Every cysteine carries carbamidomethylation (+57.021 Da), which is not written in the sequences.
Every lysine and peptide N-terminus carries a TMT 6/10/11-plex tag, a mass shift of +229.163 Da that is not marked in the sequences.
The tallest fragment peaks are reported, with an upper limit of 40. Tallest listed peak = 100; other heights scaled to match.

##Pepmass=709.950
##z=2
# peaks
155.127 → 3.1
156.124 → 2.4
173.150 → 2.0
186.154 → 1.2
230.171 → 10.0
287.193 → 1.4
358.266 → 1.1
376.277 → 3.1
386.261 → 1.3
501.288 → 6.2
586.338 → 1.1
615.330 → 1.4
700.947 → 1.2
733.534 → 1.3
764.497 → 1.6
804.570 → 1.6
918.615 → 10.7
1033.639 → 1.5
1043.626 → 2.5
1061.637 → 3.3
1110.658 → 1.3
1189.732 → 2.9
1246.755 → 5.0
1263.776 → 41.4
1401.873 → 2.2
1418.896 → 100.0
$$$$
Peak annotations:
230.171: tag ion
287.193: b1
358.266: a2
376.277: y1
386.261: b2
501.288: b3
615.330: b4
700.947: parent-H2O^2+
733.534: y2
804.570: y3
918.615: y4
1033.639: y5
1043.626: b6
1418.896: parent
Proposed peptide: GVDNAKK (very high)
Chemical formula: C54[13C]12H114N13[15N]3O17; Theoretical neutral mass: 1417.8861 Da; Matched intensity: 68%; Backbone bonds with an ion: 6 of 6; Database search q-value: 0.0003; From protein: Phasin (phaP1, Q0KBV4); Residues: 48-54; Specificity: one end was not made by the enzyme; Order not shown by the fragments: none

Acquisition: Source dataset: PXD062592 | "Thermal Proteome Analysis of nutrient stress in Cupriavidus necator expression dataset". This one is from Cupriavidus necator H16. The proteins underwent trypsin digestion. The measurements were made on Q Exactive. Fragment m/z values are singly charged equivalents where a charge could be assigned, and as recorded otherwise.